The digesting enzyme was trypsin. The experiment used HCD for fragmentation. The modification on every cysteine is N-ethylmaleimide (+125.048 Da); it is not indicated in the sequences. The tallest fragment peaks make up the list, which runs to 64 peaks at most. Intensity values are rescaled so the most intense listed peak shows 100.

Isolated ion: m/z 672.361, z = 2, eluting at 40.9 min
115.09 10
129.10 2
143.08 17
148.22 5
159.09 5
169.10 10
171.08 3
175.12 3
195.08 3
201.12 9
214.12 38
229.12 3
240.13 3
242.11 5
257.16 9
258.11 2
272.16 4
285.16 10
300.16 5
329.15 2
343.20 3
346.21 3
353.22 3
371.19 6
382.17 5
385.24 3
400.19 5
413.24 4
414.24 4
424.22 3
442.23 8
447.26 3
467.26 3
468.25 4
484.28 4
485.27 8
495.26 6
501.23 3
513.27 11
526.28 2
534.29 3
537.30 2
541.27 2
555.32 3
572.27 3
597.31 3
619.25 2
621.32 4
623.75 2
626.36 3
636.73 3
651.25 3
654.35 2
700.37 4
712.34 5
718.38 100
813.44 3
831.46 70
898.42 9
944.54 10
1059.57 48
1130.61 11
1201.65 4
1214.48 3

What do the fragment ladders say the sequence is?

The neutral mass of the precursor (m/z 672.361, 2+) is 1342.707 Da.

With water plus a proton (19.018) as the starting point, the y ladder from the C-terminus reads:
y? 346.21: +327.19 = an open gap
y? 447.26: +101.05 = T
y? 534.29: +87.03 = S
y? 621.32: +87.03 = S
y? 718.38: +97.06 = P
y? 831.46: +113.08 = L/I
y? 944.54: +113.08 = L/I
y? 1059.57: +115.03 = possibly D
y? 1130.61: +71.04 = A
y? 1201.65: +71.04 = A
From the last y ion up to MH+: 142.06 = possibly A + A

The b series goes from the N-terminus, and its starting value is a proton (1.007):
b2 143.08: +142.07 = possibly A + A
b3 214.12: +71.04 = A
b4 285.16: +71.04 = A
b5 400.19: +115.03 = possibly D
b6 513.27: +113.08 = L/I
b7 626.36: +113.09 = L/I

Sequence with mass gaps: {142.07}AA{115.03}LLPSST{327.19}. L is written for L/I.

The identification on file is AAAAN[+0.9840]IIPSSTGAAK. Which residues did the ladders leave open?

AA weighs 142.074, for the gap of 142.07.
N[+0.9840] weighs 115.027, for the gap of 115.03.
GAAK weighs 327.191, for the gap of 327.19.
The peptide's calculated mass is 1342.709 Da.

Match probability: 99%
Fragment ions: 115.09 = a2; 129.10 = y1-H2O; 143.08 = b2; 201.12 = y2-NH3; 214.12 = b3; 229.12 = int. N[+0.9840]I; 257.16 = a4; 258.11 = int. AAN[+0.9840]; 272.16 = y3-NH3; 285.16 = b4; 300.16 = int. AN[+0.9840]I; 329.15 = int. AAAN[+0.9840]; 346.21 = y4; 371.19 = int. AAN[+0.9840]I; 382.17 = b5-H2O; 400.19 = b5; 413.24 = int. AN[+0.9840]II; 447.26 = y5; 485.27 = a6; 495.26 = b6-H2O; 501.23 = int. PSSTGA; 513.27 = b6; 534.29 = y6; 621.32 = y7; 626.36 = b7; 700.37 = y8-H2O; 718.38 = y8; 813.44 = y9-H2O; 831.46 = y9; 944.54 = y10; 1059.57 = y11; 1130.61 = y12; 1201.65 = y13